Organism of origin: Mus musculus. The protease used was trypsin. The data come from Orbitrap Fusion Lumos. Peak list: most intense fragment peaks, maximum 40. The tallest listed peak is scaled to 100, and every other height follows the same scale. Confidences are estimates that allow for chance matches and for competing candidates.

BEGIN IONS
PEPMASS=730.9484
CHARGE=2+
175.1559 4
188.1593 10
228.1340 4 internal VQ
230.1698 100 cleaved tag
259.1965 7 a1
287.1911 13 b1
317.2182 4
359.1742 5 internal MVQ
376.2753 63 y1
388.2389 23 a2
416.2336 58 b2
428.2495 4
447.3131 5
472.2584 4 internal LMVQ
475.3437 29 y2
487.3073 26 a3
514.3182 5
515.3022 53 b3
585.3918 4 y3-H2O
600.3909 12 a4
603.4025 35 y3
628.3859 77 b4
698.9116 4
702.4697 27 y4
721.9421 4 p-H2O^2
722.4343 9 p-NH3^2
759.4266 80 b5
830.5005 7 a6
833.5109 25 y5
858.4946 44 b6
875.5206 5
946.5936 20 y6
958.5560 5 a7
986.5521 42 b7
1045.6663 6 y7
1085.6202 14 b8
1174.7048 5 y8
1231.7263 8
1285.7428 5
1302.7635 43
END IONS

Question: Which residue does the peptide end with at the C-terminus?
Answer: Lysine, i.e. K.

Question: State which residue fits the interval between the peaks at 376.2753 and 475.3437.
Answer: The observed gap, 99.0684, agrees with the residue mass of valine (V), 99.0684.

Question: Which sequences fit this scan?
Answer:
  [TMT6plex]-GEVLMVQVK[TMT6plex] (99%)

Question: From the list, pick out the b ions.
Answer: b1, b2, b3, b4, b5, b6, b7 and b8.

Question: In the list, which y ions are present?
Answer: y1, y2, y3, y4, y5, y6, y7 and y8.